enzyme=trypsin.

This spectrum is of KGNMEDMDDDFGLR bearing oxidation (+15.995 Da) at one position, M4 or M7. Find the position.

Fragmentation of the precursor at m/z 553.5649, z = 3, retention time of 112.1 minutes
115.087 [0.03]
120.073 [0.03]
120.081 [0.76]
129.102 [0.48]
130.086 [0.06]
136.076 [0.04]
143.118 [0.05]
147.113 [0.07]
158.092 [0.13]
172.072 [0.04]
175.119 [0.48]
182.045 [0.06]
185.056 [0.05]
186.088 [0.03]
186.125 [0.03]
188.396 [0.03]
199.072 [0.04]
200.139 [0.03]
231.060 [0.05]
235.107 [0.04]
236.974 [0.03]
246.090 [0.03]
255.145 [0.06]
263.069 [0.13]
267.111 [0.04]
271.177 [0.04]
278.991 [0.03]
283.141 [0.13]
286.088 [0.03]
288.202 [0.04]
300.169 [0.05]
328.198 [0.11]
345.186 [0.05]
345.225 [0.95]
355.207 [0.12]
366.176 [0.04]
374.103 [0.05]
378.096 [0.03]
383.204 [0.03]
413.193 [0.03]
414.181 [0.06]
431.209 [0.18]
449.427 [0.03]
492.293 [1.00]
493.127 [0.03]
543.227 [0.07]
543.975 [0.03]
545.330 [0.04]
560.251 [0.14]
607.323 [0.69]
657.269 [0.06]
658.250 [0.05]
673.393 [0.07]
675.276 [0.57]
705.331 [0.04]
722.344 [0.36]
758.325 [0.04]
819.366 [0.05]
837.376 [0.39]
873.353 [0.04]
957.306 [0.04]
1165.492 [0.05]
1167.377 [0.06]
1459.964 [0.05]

The peptide is KGNMEDM[Oxidation]DDDFGLR, with the modification on M7. M7, not M4, is consistent with b4 at 431.209, b5 at 560.251 and b6 at 675.276.

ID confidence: 0.99
Ions assigned: 120.08 (imm(F)), 158.09 (y1-NH3), 172.07 (internal GN), 175.12 (y1), 186.13 (b2), 231.06 (internal DD), 246.09 (internal NM), 263.07 (internal DM[Oxidation]), 271.18 (y2-NH3), 283.14 (b3-NH3), 288.20 (y2), 300.17 (b3), 328.20 (y3-NH3), 345.23 (y3), 378.10 (internal DM[Oxidation]D), 413.19 (b4-H2O), 414.18 (b4-NH3), 431.21 (b4), 492.29 (y4), 493.13 (internal DM[Oxidation]DD), 543.23 (b5-NH3), 560.25 (b5), 607.32 (y5), 657.27 (b6-H2O), 658.25 (b6-NH3), 675.28 (b6), 705.33 (y6-NH3), 722.34 (y6), 819.37 (y7-H2O), 837.38 (y7), 1167.38 (b10)